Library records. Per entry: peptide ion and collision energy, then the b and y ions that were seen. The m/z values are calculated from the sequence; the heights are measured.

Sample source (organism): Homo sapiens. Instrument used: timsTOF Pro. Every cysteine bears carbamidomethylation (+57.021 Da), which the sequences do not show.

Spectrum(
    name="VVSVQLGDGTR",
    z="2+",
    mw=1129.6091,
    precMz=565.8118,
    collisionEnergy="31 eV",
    ions=[(286.176, 36, "b3"), (333.188, 54, "y3"), (385.245, 42, "b4"), (448.215, 26, "y4"), (505.237, 100, "y5"), (513.303, 30, "b5"), (618.321, 50, "y6"), (626.387, 50, "b6"), (746.379, 75, "y7"), (845.448, 34, "y8"), (932.480, 50, "y9"), (1031.548, 33, "y10")]
)

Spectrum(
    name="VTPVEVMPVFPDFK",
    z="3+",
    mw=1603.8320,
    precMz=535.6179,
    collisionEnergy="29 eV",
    ions=[(327.168, 72, "y5^2"), (409.208, 80, "y3"), (506.261, 72, "y4"), (625.356, 73, "b6"), (653.329, 100, "y5"), (752.398, 38, "y6"), (849.451, 96, "y7"), (980.491, 86, "y8")]
)

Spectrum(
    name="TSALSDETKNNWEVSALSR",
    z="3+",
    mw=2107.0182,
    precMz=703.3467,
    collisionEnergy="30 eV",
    ions=[(260.124, 55, "b3"), (373.208, 87, "b4"), (375.235, 28, "y3"), (446.272, 27, "y4"), (460.240, 32, "b5"), (533.304, 90, "y5"), (575.267, 23, "b6"), (581.273, 44, "b11^2"), (632.373, 100, "y6"), (652.341, 35, "y11^2"), (674.312, 45, "b12^2"), (702.865, 34, "y12^2"), (704.310, 28, "b7"), (738.834, 33, "b13^2"), (761.415, 53, "y7"), (767.386, 48, "y13^2"), (788.368, 16, "b14^2"), (805.357, 37, "b8"), (824.900, 43, "y14^2"), (868.416, 70, "y15^2"), (923.945, 40, "b17^2"), (924.958, 49, "y16^2"), (933.452, 19, "b9"), (947.495, 35, "y8"), (960.477, 39, "y17^2"), (1003.993, 53, "y18^2"), (1047.495, 32, "b10"), (1061.537, 5, "y9"), (1161.538, 26, "b11"), (1175.580, 28, "y10")]
)

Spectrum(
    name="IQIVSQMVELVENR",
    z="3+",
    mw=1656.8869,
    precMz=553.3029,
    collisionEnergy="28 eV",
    ions=[(242.150, 73, "b2"), (259.140, 63, "y4^2"), (289.162, 32, "y2"), (355.234, 56, "b3"), (418.204, 61, "y3"), (454.302, 71, "b4"), (517.273, 60, "y4"), (541.334, 100, "b5"), (630.357, 50, "y5"), (669.393, 72, "b6"), (759.400, 93, "y6"), (800.433, 53, "b7"), (858.468, 54, "y7"), (899.502, 26, "b8"), (989.508, 50, "y8"), (1028.544, 34, "b9"), (1141.629, 35, "b10")]
)

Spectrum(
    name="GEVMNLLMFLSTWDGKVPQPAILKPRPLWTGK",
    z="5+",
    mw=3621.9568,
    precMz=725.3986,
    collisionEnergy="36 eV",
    ions=[(286.140, 73, "b3"), (531.223, 42, "b5"), (541.827, 50, "y9^2"), (598.369, 25, "y10^2"), (604.345, 24, "y5"), (644.307, 25, "b6"), (654.911, 45, "y11^2"), (738.956, 73, "y13^2"), (757.391, 20, "b7"), (802.985, 45, "y14^2"), (851.512, 36, "y15^2"), (857.499, 13, "y7"), (888.432, 47, "b8"), (901.046, 33, "y16^2"), (954.552, 100, "y8"), (1051.118, 30, "y19^2"), (1082.647, 20, "y9"), (1144.157, 48, "y20^2"), (1476.905, 32, "y13")]
)

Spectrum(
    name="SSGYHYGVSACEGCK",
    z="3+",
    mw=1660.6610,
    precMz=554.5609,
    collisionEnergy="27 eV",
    ions=[(327.123, 76, "y5^2"), (406.157, 80, "y7^2"), (493.208, 100, "y4"), (653.238, 36, "y5"), (724.275, 44, "y6"), (744.306, 8, "y13^2"), (752.300, 90, "b7"), (851.368, 68, "b8"), (967.397, 28, "y9")]
)

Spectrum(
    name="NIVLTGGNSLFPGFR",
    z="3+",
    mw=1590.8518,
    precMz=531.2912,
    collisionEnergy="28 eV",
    ions=[(312.169, 100, "y5^2"), (322.187, 73, "y2"), (379.209, 50, "y3"), (440.287, 69, "b4"), (476.262, 89, "y4"), (541.334, 91, "b5"), (623.330, 77, "y5"), (736.414, 43, "y6"), (739.412, 53, "y14^2"), (769.420, 94, "b8"), (823.446, 76, "y7"), (856.452, 10, "b9"), (937.489, 52, "y8"), (969.536, 54, "b10"), (1051.532, 56, "y10")]
)

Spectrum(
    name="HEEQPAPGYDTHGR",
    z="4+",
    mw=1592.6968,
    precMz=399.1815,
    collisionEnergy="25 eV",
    ions=[(232.140, 28, "y2"), (267.109, 52, "b2"), (369.199, 25, "y3"), (396.151, 29, "b3"), (403.183, 37, "y7^2"), (451.709, 35, "y8^2"), (470.247, 27, "y4"), (524.210, 100, "b4"), (585.274, 32, "y5"), (692.300, 32, "b6"), (748.337, 29, "y6"), (805.359, 45, "y7"), (902.411, 19, "y8")]
)

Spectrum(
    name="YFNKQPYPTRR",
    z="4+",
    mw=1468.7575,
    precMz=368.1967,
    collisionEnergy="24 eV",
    ions=[(311.139, 61, "b2"), (331.220, 45, "y2"), (395.222, 75, "y6^2"), (432.268, 28, "y3"), (459.251, 100, "y7^2"), (523.299, 66, "y8^2"), (529.320, 52, "y4"), (553.277, 44, "b4"), (580.320, 54, "y9^2"), (648.330, 57, "b10^2"), (692.384, 48, "y5"), (789.437, 55, "y6")]
)

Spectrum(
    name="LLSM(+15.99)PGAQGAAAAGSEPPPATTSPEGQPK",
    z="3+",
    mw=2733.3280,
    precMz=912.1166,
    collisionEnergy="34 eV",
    ions=[(429.246, 47, "y4"), (461.243, 29, "b4"), (556.783, 40, "y11^2"), (605.309, 22, "y12^2"), (653.836, 100, "y13^2"), (655.341, 39, "y6"), (686.354, 11, "b7"), (742.373, 30, "y7"), (814.413, 18, "b8"), (871.434, 4, "b9"), (932.458, 27, "y20^2"), (942.471, 25, "b10"), (944.468, 25, "y9"), (1013.508, 40, "b11"), (1024.998, 48, "y22^2"), (1084.546, 28, "b12"), (1112.558, 23, "y11"), (1155.583, 31, "b13"), (1209.611, 24, "y12"), (1212.604, 16, "b14"), (1306.664, 25, "y13"), (1428.679, 16, "b16")]
)

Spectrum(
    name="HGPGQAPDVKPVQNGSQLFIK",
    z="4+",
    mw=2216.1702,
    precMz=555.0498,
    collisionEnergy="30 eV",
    ions=[(239.114, 21, "b5^2"), (260.197, 7, "y2"), (292.140, 27, "b3"), (349.162, 16, "b4"), (407.265, 12, "y3"), (477.220, 100, "b5"), (494.254, 23, "b10^2"), (517.785, 27, "y9^2"), (520.349, 37, "y4"), (542.780, 24, "b11^2"), (548.258, 96, "b6"), (567.319, 6, "y10^2"), (592.315, 42, "b12^2"), (615.846, 19, "y11^2"), (645.310, 21, "b7"), (648.408, 44, "y5"), (656.344, 17, "b13^2"), (679.893, 16, "y12^2"), (729.427, 13, "y13^2"), (735.440, 22, "y6"), (741.876, 19, "b15^2"), (760.337, 17, "b8"), (786.941, 22, "y14^2"), (792.461, 15, "y7"), (835.467, 34, "y15^2"), (859.406, 40, "b9"), (906.504, 43, "y8"), (987.501, 21, "b10"), (1034.563, 11, "y9"), (1040.563, 11, "y20^2"), (1084.553, 12, "b11"), (1133.631, 18, "y10"), (1183.622, 8, "b12"), (1230.684, 26, "y11"), (1358.779, 14, "y12")]
)

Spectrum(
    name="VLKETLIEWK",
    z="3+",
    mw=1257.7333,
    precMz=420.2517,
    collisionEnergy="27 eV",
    ions=[(288.163, 100, "y4^2"), (333.192, 74, "y2"), (462.235, 80, "y3"), (470.297, 60, "b4"), (523.798, 79, "y8^2"), (571.345, 72, "b5"), (575.319, 86, "y4"), (684.429, 41, "b6"), (688.403, 50, "y5"), (789.451, 46, "y6"), (918.493, 40, "y7"), (1046.588, 24, "y8")]
)

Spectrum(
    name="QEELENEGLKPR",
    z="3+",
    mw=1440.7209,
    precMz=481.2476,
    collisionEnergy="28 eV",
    ions=[(272.172, 53, "y2"), (285.690, 59, "y5^2"), (400.267, 41, "y3"), (407.233, 29, "y7^2"), (471.754, 70, "y8^2"), (513.351, 38, "y4"), (528.296, 45, "y9^2"), (570.372, 100, "y5"), (592.817, 59, "y10^2"), (699.415, 32, "y6"), (813.458, 34, "y7"), (942.500, 24, "y8")]
)